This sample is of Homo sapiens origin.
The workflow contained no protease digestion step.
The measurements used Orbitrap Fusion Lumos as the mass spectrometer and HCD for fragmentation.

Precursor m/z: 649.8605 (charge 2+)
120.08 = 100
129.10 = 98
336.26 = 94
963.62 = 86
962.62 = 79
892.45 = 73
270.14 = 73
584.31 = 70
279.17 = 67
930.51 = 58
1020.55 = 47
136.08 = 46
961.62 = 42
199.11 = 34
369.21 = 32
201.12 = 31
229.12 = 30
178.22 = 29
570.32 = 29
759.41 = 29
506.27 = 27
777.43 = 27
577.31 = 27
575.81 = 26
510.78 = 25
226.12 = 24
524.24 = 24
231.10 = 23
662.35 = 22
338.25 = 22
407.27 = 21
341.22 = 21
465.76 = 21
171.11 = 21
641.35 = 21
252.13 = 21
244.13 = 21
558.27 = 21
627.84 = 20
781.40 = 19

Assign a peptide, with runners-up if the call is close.
TPAVHASLDKFL (confident, 99%)

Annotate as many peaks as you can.
120.08: F immonium | 171.11: a2 | 199.11: b2 | 201.12: internal SL | 229.12: internal LD | 244.13: internal DK | 252.13: b3-H2O | 270.14: b3 | 279.17: y2 | 341.22: a4 | 369.21: b4 | 407.27: y3 | 465.76: y8(2+) | 506.27: b5 | 510.78: b10(2+) | 577.31: b6 | 584.31: b11(2+) | 641.35: parent-NH3(2+) | 759.41: b8-H2O | 777.43: b8 | 892.45: b9 | 930.51: y8 | 1020.55: b10

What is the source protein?
Hemoglobin subunit alpha (HBA1, P69905), residues 119 to 130; it is shared, with other genes numbering 1.